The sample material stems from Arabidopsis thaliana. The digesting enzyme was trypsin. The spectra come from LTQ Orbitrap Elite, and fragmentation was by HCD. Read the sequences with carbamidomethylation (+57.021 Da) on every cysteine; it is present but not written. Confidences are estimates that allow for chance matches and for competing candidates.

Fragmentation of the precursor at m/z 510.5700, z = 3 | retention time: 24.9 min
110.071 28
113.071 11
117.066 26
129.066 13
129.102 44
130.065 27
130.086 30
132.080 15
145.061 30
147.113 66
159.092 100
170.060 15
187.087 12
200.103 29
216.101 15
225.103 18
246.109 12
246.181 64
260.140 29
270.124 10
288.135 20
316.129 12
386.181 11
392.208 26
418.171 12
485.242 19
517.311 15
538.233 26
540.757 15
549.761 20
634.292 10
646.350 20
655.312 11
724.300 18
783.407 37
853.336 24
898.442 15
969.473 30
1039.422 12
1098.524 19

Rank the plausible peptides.
#1 SGTWEADHERDVK [0.99]

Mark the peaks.
mz,ion
110.07,imm. H
117.07,a2+
129.10,y1-H2O+
130.09,y1-NH3+
145.06,b2+
147.11,y1+
159.09,imm. W
246.11,b3+
246.18,y2+
260.14,int. TW-CO
270.12,int. TW-H2O
288.14,int. TW
316.13,int. WE
392.21,y6++
485.24,y8++
517.31,y4+
538.23,int. DHER
540.76,y9-H2O++
549.76,y9++
634.29,y10-NH3++
646.35,y5+
783.41,y6+
898.44,y7+
969.47,y8+
1098.52,y9+

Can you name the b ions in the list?
b2 and b3.

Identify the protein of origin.
Endoribonuclease Dicer homolog 1 (DCL1, Q9SP32), residues 205 to 217; number of other genes with the same peptide: 2.

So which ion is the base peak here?
You are looking at imm. W at m/z 159.092, which corresponds to the immonium ion of tryptophan.